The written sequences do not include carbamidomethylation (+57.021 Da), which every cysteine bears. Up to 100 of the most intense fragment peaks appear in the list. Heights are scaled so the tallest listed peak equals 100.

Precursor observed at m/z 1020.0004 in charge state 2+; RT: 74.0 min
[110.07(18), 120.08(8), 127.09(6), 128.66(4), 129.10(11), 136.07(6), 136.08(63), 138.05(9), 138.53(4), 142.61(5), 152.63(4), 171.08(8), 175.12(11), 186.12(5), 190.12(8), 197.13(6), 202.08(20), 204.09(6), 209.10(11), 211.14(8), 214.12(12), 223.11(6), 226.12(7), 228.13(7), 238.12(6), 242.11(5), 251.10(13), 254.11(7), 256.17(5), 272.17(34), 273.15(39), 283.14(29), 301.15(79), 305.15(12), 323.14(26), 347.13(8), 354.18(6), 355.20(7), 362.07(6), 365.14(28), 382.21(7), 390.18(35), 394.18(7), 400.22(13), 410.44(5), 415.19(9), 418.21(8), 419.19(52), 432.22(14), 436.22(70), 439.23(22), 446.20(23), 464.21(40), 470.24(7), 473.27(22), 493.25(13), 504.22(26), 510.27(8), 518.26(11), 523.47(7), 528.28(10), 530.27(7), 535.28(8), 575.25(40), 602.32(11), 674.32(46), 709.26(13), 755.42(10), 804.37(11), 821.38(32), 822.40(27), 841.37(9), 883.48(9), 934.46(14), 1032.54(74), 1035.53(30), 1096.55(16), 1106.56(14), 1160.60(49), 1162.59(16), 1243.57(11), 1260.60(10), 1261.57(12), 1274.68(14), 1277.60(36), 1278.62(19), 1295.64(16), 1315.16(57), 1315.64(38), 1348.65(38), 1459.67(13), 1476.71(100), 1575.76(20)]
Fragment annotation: 390.18: y3 +HAY | 504.22: y4 +N | 575.25: y5 +A | 674.32: y6 +V | 821.38: y7 +F | 934.46: y8 +L | 1035.53: y9 +T | 1106.56: y10 +A | 1277.60: y12 +GN | 1348.65: y13 +A | 1476.71: y15 +GA | 1575.76: y16 +V | 251.10: b2 +YS | 365.14: b4 +GG | 464.21: b5 +V | 804.37: y7-17 | 1260.60: y12-17 | 1459.67: y15-17 | 347.13: b4-18 | 446.20: b5-18 | 223.11: a2 | 436.22: a5 | 202.08: SGG internal | 214.12: GGV internal | 228.13: VGA internal | 301.15: SGGV internal | 323.14: ANH internal | 110.07: Imm-H | 120.08: Imm-F | 136.08: Imm-Y
Top hit: YSGGVVGAAGNATLFVANHAY
P(correct): 0.99
Mods: none
Formula: C92H135N25O28
Monoisotopic mass: 2037.9908 Da
Matched intensity: 50%
Bond coverage: 14 of 20
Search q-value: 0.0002
Protein match: Fructose-bisphosphate aldolase (LOC550785, A0A7M7R9E8)
Species: Apis mellifera
Neutral mass: 2037.986 Da
Residues whose order the peaks leave open: Y1-S2, G7-A8, G10-N11, H19-Y21

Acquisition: Sample from Apis mellifera. Enzyme: trypsin. What were the spectra measured on? Q Exactive.